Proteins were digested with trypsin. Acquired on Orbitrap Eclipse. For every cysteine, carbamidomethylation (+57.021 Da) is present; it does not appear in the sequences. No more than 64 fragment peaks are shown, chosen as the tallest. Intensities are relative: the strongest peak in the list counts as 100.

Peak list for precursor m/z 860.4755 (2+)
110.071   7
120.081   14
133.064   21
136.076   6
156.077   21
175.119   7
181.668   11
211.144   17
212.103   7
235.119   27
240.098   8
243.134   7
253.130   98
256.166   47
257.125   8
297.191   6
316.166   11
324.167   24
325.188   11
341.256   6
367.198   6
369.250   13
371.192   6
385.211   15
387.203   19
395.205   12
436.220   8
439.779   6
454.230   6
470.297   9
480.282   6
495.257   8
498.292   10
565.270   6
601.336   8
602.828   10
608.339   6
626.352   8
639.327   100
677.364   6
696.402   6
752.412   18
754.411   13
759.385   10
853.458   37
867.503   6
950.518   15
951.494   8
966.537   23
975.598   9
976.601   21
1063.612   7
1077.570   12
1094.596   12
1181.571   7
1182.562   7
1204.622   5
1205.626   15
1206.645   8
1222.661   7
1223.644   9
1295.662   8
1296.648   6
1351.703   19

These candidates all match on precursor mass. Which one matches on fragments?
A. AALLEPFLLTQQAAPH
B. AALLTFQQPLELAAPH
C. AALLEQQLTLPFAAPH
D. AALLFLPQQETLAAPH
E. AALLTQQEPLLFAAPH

C, AALLEQQLTLPFAAPH. How many b and y ions match? 9 for A, 8 for B, 17 for C, 9 for D and 8 for E.

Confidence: 99%
Assignments: y1 = 156.077; y2 = 253.130; y3 = 324.167; y4 = 395.205; y6 = 639.327; y7 = 752.412; y8 = 853.458; y9 = 966.537; y10 = 1094.596; y11 = 1222.661; y12 = 1351.703; b3 = 256.166; b4 = 369.250; b5 = 498.292; b6 = 626.352; b7 = 754.411; b8 = 867.503; y2-H2O = 235.119; y10-NH3 = 1077.570; y11-NH3 = 1205.626; y11-H2O(2+) = 602.828; b5-H2O = 480.282; b6-H2O = 608.339; b10-H2O = 1063.612; a4 = 341.256; a5 = 470.297; LP internal = 211.144; LE internal = 243.134; QQ internal = 257.125; PFA internal = 316.166; LEQ internal = 371.192; PFAA internal = 387.203; immonium H = 110.071; immonium F = 120.081